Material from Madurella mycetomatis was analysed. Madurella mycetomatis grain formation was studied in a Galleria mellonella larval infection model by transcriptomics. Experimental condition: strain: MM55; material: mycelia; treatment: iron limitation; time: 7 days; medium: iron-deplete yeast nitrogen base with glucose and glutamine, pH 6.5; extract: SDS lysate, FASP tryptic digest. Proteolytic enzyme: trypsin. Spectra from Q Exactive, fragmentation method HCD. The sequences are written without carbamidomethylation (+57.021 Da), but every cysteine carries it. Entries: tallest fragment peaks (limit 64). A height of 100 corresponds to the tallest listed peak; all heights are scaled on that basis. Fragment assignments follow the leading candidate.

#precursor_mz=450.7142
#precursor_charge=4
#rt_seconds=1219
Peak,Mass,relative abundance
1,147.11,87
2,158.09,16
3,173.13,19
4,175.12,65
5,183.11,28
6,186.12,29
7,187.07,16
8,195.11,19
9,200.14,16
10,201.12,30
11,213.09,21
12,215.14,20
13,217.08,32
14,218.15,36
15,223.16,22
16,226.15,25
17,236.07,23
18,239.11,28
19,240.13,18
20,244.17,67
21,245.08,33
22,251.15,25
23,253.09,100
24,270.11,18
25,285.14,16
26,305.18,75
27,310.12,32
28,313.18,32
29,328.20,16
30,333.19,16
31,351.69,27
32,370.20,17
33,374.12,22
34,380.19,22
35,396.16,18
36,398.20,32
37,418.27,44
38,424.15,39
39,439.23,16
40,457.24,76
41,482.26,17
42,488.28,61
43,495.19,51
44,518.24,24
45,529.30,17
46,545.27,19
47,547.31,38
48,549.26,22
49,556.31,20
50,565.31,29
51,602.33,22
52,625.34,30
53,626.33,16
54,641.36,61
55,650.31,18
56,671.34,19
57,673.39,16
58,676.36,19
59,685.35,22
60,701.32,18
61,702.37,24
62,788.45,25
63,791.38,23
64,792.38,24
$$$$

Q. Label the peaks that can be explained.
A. 147.11 -> y(1) +K, 244.17 -> y(2) +P, 215.14 -> y(4)++ +GK, 641.36 -> y(6) +PD, 253.09 -> b(2) +DH, 310.12 -> b(3) +G, 424.15 -> b(4) +N, 495.19 -> b(5) +A, 226.15 -> y(2)-H2O, 396.16 -> a(4), 270.11 -> int(PDG), 398.20 -> int(PDGK)

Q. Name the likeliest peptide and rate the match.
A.
1. DHGNAEEMKFPDGKPK, probability 99%